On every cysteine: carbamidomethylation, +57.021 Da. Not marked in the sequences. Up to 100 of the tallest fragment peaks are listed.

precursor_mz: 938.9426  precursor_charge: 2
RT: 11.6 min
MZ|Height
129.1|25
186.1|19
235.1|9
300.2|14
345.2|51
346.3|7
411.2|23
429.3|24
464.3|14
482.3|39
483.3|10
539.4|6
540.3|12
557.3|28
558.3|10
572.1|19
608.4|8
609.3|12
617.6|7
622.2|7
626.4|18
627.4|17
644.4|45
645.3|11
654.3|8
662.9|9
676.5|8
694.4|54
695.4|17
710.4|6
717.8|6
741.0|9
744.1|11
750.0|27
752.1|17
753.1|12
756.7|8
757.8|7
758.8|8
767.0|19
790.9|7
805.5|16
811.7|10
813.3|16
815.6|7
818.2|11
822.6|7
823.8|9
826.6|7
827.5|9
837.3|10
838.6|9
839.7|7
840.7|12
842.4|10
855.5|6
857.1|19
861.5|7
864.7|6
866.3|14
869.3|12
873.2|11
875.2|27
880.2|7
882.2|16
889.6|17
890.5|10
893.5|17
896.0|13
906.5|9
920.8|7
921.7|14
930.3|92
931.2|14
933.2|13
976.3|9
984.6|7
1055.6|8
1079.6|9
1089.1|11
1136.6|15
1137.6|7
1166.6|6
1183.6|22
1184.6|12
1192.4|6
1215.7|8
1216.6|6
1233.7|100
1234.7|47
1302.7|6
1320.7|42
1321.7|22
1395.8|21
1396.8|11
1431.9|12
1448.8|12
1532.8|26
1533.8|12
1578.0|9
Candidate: GGGKEQSPGGEAQPDHPTK
Confidence: almost certain
Molecular formula: C77H121N25O30
Precursor error: -0.3 ppm
Explained intensity: 63%
Protein: Micronemal protein 1 (MIC1, O00834)
Residues: 284-302
Taxon: Toxoplasma gondii
Precursor neutral mass: 1875.871 Da
Fragment annotation: y1-H2O (129.1) | b4 (300.2) | y3 (345.2) | b5-H2O (411.2) | b5 (429.3) | y4-H2O (464.3) | y4 (482.3) | y4+i (483.3) | b6-H2O (539.4) | b6-NH3 (540.3) | b6 (557.3) | b6+i (558.3) | y12-H2O(2+) (608.4) | y12(2+) (617.6) | b7-H2O (626.4) | b7 (644.4) | b7+i (645.3) | y6 (694.4) | y6+i (695.4) | b16(2+) (767.0) | y7-NH3 (805.5) | b17(2+) (815.6) | y7 (822.6) | a10 (827.5) | b10 (855.5) | y17(2+) (882.2) | y8 (893.5) | precursor-H2O(2+) (930.3) | b11 (984.6) | b12 (1055.6) | y10 (1079.6) | y11 (1136.6) | y11+i (1137.6) | b13-NH3 (1166.6) | b13 (1183.6) | b13+i (1184.6) | y12-H2O (1215.7) | y12 (1233.7) | y12+i (1234.7) | y13-H2O (1302.7) | y13 (1320.7) | y13+i (1321.7) | b15 (1395.8) | b15+i (1396.8) | y14 (1448.8) | b16 (1532.8) | b16+i (1533.8)

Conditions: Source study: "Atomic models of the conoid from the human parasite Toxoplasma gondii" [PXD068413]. The sample material stems from Toxoplasma gondii. The protease used was trypsin. Data acquired on Orbitrap Eclipse. The fragment scans are low resolution (about ±0.5 m/z).